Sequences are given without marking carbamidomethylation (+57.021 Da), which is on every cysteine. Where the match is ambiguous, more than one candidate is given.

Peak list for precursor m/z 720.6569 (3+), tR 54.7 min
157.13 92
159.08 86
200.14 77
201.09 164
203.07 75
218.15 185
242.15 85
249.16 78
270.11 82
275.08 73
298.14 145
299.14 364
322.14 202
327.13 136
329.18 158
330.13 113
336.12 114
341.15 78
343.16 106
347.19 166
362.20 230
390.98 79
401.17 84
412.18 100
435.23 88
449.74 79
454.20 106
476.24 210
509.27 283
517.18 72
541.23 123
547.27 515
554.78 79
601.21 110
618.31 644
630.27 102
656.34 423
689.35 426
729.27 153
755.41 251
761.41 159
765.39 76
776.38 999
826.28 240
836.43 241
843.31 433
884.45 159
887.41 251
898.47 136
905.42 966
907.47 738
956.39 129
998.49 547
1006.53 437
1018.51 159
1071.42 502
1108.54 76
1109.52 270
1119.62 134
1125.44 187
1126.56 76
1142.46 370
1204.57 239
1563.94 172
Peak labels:
- 159.08: internal SA
- 200.14: y2-H2O
- 201.09: internal AE
- 218.15: y2
- 275.08: internal GGC
- 299.14: a2
- 327.13: b2
- 329.18: y3-H2O
- 330.13: internal AEE
- 343.16: internal NID
- 347.19: y3
- 401.17: internal AAEE
- 476.24: y4
- 547.27: y5
- 601.21: b5
- 618.31: y6
- 689.35: y7
- 729.27: b6
- 776.38: y8
- 826.28: b7-NH3
- 843.31: b7
- 887.41: y9-H2O
- 905.42: y9
- 956.39: b8
- 1018.51: y10
- 1071.42: b9
- 1125.44: b10-NH3
- 1142.46: b10
- 1204.57: y12
Interpretation: YYGGCQNIDAIESAAAEEAK (99%)
Elemental formula: C91H138N24O35S; Error: +0.5 ppm; Cleavages seen: 15 of 19; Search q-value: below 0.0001; Protein match: Serine hydroxymethyltransferase (glyA, A0A0B7GS79); Location: 88-107; Neutral mass: 2158.949 Da
Probably co-isolated: DSLQNEVFFSQK, 2+, precursor 721.35. Ions: b2 203.07, y3 362.20, y4 509.27, y5 656.34, y6 755.41, y7 884.45, y8 998.49, y9 1126.56

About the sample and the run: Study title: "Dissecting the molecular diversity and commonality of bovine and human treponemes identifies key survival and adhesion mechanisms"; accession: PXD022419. Protein cleavage by trypsin. Which instrument? Q Exactive.